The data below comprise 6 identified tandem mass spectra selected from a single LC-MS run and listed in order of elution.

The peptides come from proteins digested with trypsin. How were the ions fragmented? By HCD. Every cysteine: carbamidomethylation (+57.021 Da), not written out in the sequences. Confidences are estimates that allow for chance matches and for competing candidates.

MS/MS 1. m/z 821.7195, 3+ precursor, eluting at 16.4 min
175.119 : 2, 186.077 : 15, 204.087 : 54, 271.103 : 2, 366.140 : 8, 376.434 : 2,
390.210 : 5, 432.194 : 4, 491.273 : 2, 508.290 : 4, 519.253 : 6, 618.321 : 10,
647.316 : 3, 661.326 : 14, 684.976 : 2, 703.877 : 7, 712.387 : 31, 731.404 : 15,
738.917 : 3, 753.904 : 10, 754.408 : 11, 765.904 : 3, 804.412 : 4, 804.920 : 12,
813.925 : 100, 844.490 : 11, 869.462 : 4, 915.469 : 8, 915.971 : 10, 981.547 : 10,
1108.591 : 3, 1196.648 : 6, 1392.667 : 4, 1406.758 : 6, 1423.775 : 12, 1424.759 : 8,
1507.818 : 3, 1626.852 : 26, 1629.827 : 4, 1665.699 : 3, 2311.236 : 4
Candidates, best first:
  INNTHIIVEQSR with an N-glycan of about 1038 Da, composition not settled, taking the precursor as the M+1 isotope peak, probability 0.90
Matched peaks: 175.119 y1 | 390.210 y3 | 519.253 y4 | 618.321 y5 | 731.404 y6 | 844.490 y7 | 981.547 y8 | 491.273 y8++ | 1196.648 y10 | 186.077 HexNAc-H2O oxonium | 204.087 HexNAc oxonium | 366.140 HexHexNAc oxonium | 712.387 Y0++ | 813.925 Y1++ | 915.469 Y2++ | 1423.775 Y0 | 1626.852 Y1 | 915.971 Y2++ isotope

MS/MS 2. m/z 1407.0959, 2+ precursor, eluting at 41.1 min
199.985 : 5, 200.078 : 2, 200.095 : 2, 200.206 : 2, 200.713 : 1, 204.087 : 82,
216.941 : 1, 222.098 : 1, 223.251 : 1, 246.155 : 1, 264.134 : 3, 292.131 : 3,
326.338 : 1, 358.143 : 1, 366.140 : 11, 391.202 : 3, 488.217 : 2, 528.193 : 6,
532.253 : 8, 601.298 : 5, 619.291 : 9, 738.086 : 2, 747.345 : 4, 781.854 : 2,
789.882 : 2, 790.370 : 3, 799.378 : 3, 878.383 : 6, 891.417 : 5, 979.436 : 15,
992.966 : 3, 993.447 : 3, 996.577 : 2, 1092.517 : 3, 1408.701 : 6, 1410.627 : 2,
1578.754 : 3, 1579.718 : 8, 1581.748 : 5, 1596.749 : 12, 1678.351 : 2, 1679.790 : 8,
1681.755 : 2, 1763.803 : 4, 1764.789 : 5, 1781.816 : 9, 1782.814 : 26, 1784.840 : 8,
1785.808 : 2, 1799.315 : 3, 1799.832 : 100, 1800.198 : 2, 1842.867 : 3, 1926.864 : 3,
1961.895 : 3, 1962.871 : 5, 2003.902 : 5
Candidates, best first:
  QYVN[Glycan:HexNAc2Hex5]ITMQSPMER, probability 0.90
Mass error: +3.8 ppm; Matched intensity: 63%; Cleavages seen: 8 of 12
Matched peaks: 532.253 y4 | 619.291 y5 | 747.345 y6 | 878.383 y7 | 979.436 y8 | 1092.517 y9 | 292.131 b2 | 391.202 b3 | 488.217 b4-NH3 | 601.298 b5-NH3 | 264.134 a2 | 204.087 HexNAc oxonium | 366.140 HexHexNAc oxonium | 528.193 Hex2HexNAc oxonium | 1596.749 Y0 | 1799.832 Y1 | 358.143 int. PME

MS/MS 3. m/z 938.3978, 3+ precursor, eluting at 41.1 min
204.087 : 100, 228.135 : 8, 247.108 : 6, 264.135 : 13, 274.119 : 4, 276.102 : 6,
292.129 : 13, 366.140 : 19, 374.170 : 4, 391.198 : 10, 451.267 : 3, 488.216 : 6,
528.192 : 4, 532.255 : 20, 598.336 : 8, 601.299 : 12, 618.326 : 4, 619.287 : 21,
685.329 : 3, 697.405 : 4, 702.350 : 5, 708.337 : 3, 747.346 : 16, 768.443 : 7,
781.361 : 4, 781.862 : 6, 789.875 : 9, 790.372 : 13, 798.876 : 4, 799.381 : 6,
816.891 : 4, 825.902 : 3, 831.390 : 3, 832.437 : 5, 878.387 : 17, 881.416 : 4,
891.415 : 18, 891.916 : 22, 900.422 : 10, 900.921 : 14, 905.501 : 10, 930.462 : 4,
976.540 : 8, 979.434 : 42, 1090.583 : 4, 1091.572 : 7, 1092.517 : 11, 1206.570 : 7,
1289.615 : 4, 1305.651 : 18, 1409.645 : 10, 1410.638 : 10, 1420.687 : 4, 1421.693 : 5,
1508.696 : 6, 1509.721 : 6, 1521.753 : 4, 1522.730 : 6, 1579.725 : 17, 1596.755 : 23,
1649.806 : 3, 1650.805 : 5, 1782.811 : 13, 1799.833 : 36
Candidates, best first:
  QYVN[Glycan:HexNAc2Hex5]ITMQSPMER, probability 0.90
Mass error: +1.8 ppm; Matched intensity: 60%; Cleavages seen: 8 of 12
Matched peaks: 532.255 y4 | 619.287 y5 | 747.346 y6 | 878.387 y7 | 979.434 y8 | 1092.517 y9 | 1206.570 y10 | 292.129 b2 | 391.198 b3 | 618.326 b5 | 274.119 b2-H2O | 488.216 b4-NH3 | 601.299 b5-NH3 | 702.350 b6-NH3 | 264.135 a2 | 204.087 HexNAc oxonium | 366.140 HexHexNAc oxonium | 528.192 Hex2HexNAc oxonium | 798.876 Y0++ | 900.422 Y1++ | 1596.755 Y0 | 1799.833 Y1 | 228.135 int. NI | 799.381 Y0++ isotope | 900.921 Y1++ isotope

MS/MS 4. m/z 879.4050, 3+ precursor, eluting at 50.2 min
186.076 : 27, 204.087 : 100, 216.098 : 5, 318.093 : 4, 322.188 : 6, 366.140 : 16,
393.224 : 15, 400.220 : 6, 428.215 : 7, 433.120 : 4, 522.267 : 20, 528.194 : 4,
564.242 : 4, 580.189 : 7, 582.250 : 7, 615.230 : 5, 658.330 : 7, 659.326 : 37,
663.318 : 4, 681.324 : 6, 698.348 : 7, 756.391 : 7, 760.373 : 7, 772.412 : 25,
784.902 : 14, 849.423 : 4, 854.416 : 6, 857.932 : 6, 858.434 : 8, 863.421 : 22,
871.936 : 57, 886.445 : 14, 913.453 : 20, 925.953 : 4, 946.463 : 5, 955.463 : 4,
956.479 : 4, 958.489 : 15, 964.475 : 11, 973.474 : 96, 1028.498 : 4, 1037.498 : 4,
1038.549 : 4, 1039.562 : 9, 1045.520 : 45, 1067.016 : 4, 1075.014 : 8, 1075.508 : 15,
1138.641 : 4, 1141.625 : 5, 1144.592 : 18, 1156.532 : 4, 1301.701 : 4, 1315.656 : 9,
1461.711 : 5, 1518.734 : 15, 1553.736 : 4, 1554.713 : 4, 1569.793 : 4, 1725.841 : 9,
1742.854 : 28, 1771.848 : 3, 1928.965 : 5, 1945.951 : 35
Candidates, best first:
  SSGPVGNVSWLHEAFR, glycosylated (about 892 Da of glycan, composition uncertain), taking the precursor as the M+1 isotope peak, probability 0.90
Matched peaks: 322.188 y2 | 393.224 y3 | 522.267 y4 | 659.326 y5 | 772.412 y6 | 958.489 y7 | 1045.520 y8 | 1144.592 y9 | 1315.656 y11 | 658.330 y11++ | 756.391 y13++ | 784.902 y14++ | 428.215 b5 | 698.348 b8 | 1028.498 y8-NH3 | 582.250 b7-NH3 | 681.324 b8-NH3 | 400.220 a5 | 186.076 HexNAc-H2O oxonium | 204.087 HexNAc oxonium | 366.140 HexHexNAc oxonium | 528.194 Hex2HexNAc oxonium | 871.936 Y0++ | 973.474 Y1++ | 1075.014 Y2++ | 1742.854 Y0 | 1945.951 Y1 | 1075.508 Y2++ isotope

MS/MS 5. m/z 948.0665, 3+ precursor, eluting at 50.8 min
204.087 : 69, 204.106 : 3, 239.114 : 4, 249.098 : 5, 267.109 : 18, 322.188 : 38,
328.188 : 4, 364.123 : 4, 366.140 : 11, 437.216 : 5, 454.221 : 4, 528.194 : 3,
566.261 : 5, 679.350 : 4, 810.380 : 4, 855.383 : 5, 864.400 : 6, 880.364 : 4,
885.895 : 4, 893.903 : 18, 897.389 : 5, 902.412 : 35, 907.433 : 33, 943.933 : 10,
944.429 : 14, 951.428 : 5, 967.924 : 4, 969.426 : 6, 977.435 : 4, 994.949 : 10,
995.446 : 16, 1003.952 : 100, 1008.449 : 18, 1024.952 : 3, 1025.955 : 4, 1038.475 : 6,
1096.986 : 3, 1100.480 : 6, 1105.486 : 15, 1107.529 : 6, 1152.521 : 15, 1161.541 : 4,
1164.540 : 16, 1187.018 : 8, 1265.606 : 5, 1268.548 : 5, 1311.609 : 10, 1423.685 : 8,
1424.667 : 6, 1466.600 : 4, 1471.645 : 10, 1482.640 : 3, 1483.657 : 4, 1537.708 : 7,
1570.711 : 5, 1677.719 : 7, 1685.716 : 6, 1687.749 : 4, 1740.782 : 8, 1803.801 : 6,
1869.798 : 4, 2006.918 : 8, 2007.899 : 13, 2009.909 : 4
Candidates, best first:
  HEN[Glycan:HexNAc2Hex3Fuc1]GTINMPMIEDFR, probability 0.90
Mass error: -1.9 ppm; Matched intensity: 62%; Cleavages seen: 11 of 14
Matched peaks: 322.188 y2 | 437.216 y3 | 566.261 y4 | 679.350 y5 | 810.380 y6 | 907.433 y7 | 454.221 y7++ | 1038.475 y8 | 1152.521 y9 | 1265.606 y10 | 1423.685 y12 | 1537.708 y13 | 267.109 b2 | 897.389 b8 | 1482.640 b13 | 249.098 b2-H2O | 364.123 b3-NH3 | 880.364 b8-NH3 | 239.114 a2 | 204.087 HexNAc oxonium | 366.140 HexHexNAc oxonium | 528.194 Hex2HexNAc oxonium | 902.412 Y0++ | 1003.952 Y1++ | 1105.486 Y2++ | 1803.801 Y0 | 2006.918 Y1

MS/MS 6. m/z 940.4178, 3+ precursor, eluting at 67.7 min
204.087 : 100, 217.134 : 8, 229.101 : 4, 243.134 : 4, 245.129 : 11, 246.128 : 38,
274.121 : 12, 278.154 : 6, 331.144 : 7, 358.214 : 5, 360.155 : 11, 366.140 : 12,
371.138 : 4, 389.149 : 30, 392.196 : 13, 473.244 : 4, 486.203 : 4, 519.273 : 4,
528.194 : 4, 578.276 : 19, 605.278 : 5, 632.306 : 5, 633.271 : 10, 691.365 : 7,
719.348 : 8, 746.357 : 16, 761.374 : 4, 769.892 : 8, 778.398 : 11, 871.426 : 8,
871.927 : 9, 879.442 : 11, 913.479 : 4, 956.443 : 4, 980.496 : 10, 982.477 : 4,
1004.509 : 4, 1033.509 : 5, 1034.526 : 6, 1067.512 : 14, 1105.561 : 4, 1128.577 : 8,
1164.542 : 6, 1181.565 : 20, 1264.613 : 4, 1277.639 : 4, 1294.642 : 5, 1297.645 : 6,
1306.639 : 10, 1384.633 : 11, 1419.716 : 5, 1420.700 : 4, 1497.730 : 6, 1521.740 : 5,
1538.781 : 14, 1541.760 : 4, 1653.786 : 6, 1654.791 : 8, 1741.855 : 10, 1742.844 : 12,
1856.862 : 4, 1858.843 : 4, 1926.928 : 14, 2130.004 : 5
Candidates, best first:
  CIDPFIN[Glycan:HexNAc2Hex3]STTSLWNMK, probability 0.90
Mass error: +4.5 ppm; Matched intensity: 74%; Cleavages seen: 13 of 15
Matched peaks: 278.154 y2 | 392.196 y3 | 578.276 y4 | 691.365 y5 | 778.398 y6 | 879.442 y7 | 980.496 y8 | 1067.512 y9 | 1181.565 y10 | 1294.642 y11 | 1538.781 y13 | 769.892 y13++ | 1653.786 y14 | 274.121 b2 | 389.149 b3 | 486.203 b4 | 633.271 b5 | 746.357 b6 | 761.374 y6-NH3 | 1164.542 y10-NH3 | 1277.639 y11-NH3 | 1521.740 y13-NH3 | 371.138 b3-H2O | 246.128 a2 | 605.278 a5 | 204.087 HexNAc oxonium | 366.140 HexHexNAc oxonium | 528.194 Hex2HexNAc oxonium | 1926.928 Y0 | 2130.004 Y1 | 217.134 int. PF-CO | 245.129 int. PF | 358.214 int. PFI | 360.155 int. DPF | 473.244 int. IDPF | 1654.791 y14 isotope